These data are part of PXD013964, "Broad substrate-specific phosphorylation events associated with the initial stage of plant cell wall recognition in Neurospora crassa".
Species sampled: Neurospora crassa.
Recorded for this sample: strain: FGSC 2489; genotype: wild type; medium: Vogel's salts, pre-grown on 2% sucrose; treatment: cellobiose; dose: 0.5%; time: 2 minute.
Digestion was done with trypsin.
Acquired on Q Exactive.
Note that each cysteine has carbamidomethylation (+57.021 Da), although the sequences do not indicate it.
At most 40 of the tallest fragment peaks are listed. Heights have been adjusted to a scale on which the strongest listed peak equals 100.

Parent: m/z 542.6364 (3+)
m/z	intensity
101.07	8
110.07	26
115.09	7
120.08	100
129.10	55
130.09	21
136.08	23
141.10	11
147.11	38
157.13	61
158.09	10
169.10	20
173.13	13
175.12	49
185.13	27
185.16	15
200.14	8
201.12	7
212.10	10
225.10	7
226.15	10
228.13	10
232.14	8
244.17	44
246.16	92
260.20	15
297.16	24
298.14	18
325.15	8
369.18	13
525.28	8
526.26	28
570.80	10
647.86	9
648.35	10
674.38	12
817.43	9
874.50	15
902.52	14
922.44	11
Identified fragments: 120.08 = imm F | 157.13 = a2 | 129.10 = y1-H2O | 147.11 = y1 | 185.13 = b2 | 110.07 = imm H | 130.09 = y1-NH3 | 260.20 = y2 | 902.52 = y8 | 648.35 = y12++ iso1 | 647.86 = y12++
First choice: ALFPASHATDLEILK, 0.90
Modified residues: none
Chemical formula: C75H120N18O22
Calculated monoisotopic mass: 1624.8825 Da
Precursor mass error: +3.0 ppm
Bond coverage: 5 of 14
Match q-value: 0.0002
Protein match: Pumilio domain-containing protein (NCU09380, Q7SCW4)
Organism: Neurospora crassa
Precursor neutral mass: 1624.887 Da